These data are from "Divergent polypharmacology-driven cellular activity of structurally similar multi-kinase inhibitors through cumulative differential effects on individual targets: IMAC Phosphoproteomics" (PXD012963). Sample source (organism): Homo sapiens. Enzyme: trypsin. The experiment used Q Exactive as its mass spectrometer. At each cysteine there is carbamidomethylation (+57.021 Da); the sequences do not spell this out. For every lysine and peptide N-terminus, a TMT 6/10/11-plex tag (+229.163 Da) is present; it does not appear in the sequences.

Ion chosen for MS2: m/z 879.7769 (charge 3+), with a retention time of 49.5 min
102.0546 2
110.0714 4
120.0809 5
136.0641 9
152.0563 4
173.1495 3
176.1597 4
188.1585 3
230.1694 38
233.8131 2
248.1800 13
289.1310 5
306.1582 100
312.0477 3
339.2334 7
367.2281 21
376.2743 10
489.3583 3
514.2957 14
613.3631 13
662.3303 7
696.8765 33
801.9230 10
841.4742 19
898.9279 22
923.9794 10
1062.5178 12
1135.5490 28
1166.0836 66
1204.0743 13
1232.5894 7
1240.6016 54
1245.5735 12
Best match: HFVLDECDKMLEQLDMR - almost certain, 99%
Modified residues: only the fixed ones | Monoisotopic mass: 2636.3166 Da | Explained intensity: 60% | Backbone bonds with an ion: 9 of 16 | Protein's organism: Homo sapiens | Observed mass: 2636.309 Da | Residues the ladder does not order: L4-D5, E6-D8, M10-L11, Q13-D15, M16-R17
Fragment ions:
imm E	102.0546
imm H	110.0714
imm F	120.0809
whole tag	230.1694
y2-NH3	289.1310
y2	306.1582
a1	339.2334
b1	367.2281
b2	514.2957
b3	613.3631
y5	662.3303
y9++	696.8765
b9++	801.9230
b5	841.4742
y12++	898.9279
b11++	923.9794
y15++	1062.5178
b8	1245.5735